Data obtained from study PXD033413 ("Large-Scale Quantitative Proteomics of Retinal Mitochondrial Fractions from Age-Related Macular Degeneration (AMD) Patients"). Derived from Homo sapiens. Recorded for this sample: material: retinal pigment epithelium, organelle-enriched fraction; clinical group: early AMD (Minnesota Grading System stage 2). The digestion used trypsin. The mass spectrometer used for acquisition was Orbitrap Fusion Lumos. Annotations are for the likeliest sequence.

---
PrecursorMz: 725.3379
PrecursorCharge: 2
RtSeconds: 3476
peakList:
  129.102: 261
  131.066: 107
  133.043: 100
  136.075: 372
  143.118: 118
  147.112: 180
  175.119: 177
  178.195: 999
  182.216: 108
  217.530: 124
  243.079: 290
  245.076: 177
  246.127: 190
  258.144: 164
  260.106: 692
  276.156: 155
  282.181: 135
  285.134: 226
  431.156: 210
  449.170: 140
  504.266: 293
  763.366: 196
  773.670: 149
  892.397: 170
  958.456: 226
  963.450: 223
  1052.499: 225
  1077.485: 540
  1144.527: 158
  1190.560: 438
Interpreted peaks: 147.112 [y1], 276.156 [y2], 504.266 [y4], 763.366 [y6], 892.397 [y7], 963.450 [y8], 1077.485 [y9], 1190.560 [y10], 260.106 [b2], 129.102 [y1-18], 258.144 [y2-18], 133.043 [immonium C(cam)]
Candidate sequences:
* VC(cam)INAEC(cam)VDIEK: high
Molecular formula: C59H100N16O22S2 | Theoretical neutral mass: 1448.6640 Da | Precursor error: -1.9 ppm | Intensity explained: 45% | Cleavages seen: 8 of 11 | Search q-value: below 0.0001 | Protein match: Disintegrin and metalloproteinase domain-containing protein 28 (ADAM28, Q9UKQ2) | Residues: 611-622 | Protein's organism: Homo sapiens | Measured neutral mass: 1448.661 Da | Residues whose order the peaks leave open: V1-C2, C7-V8, D9-I10